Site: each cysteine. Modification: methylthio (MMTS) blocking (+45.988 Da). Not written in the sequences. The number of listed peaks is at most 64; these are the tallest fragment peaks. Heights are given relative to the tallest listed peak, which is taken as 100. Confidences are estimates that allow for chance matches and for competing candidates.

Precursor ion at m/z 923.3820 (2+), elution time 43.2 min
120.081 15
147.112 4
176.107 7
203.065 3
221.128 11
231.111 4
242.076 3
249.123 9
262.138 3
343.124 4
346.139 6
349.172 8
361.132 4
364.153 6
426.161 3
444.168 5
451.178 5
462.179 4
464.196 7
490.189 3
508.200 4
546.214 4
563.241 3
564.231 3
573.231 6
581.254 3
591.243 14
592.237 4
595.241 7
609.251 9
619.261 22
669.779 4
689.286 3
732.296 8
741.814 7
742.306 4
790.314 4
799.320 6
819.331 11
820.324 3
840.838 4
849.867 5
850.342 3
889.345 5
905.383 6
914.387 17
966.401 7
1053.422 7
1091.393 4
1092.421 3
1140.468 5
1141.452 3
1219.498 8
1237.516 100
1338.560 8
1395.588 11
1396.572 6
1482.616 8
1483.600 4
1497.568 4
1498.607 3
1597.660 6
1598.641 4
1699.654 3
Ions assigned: y1 (147.112), y2 (262.138), y3 (349.172), y4 (464.196), y5 (595.241), y6 (732.296), y7 (819.331), y8 (966.401), y9 (1053.422), y10 (1140.468), y11 (1237.516), y11²⁺ (619.261), y12 (1338.560), y12²⁺ (669.779), y13 (1395.588), y14 (1482.616), y14²⁺ (741.814), y15 (1597.660), y15²⁺ (799.320), b2 (249.123), b3 (364.153), b4 (451.178), b5 (508.200), b6 (609.251), b14 (1497.568), b16 (1699.654), b16²⁺ (850.342), y11-H2O (1219.498), y13-H2O²⁺ (689.286), y15-H2O²⁺ (790.314), y16-H2O²⁺ (840.838), b2-H2O (231.111), b3-H2O (346.139), b5-H2O (490.189), b6-H2O (591.243), a2 (221.128), a6 (581.254), precursor-H2O²⁺ (914.387), DS internal (203.065), F immonium (120.081)
Match: FTDSGTPSSFSHMDSDK (prob. 99%)
PTMs: none; Molecular formula: C77H112N20O31S; Error: -1.5 ppm; Intensity explained: 79%; Bond coverage: 15 of 16; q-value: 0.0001; Protein: Torsin-1A-interacting protein 2 (Tor1aip2, Q6P752); Order not shown by the fragments: F1-T2

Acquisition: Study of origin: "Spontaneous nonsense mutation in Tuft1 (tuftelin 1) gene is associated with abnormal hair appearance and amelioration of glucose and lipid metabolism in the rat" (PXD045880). Sampled organism(s): Rattus norvegicus. Protease: trypsin. The peptide ions were fragmented by HCD; the mass spectrometer was Orbitrap Exploris 480.